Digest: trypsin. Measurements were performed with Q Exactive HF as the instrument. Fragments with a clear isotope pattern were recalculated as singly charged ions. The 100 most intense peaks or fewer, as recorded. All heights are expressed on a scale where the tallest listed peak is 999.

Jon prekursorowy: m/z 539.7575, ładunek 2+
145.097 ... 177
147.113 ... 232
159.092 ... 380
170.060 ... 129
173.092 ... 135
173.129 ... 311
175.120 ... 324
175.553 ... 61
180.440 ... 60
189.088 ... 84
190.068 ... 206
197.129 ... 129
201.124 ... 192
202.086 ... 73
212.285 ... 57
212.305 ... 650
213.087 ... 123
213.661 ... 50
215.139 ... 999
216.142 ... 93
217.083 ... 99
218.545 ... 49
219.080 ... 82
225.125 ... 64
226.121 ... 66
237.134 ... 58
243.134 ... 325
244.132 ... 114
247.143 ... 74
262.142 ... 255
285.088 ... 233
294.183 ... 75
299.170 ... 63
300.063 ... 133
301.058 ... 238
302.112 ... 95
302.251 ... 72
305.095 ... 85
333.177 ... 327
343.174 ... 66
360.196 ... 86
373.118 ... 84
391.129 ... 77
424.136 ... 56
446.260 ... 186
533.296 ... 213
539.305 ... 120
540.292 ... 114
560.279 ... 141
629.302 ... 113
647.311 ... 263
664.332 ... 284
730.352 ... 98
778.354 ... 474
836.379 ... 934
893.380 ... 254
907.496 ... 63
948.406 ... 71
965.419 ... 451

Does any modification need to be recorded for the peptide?
None to report.

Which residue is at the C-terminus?
Lysine, i.e. K.

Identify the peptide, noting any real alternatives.
  LEGDMSLADK, 0.99

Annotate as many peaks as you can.
y1 = 147.113, int(SL-CO) = 173.129, int(SL) = 201.124, a2 = 215.139, a2 isotope = 216.142, int(MS) = 219.080, b2-H2O = 225.125, b2 = 243.134, y2-H2O = 244.132, y2 = 262.142, y3 = 333.177, int(GDMS) = 391.129, y4 = 446.260, y5 = 533.296, y6-NH3 = 647.311, y6 = 664.332, y8 = 836.379, y9-NH3 = 948.406, y9 = 965.419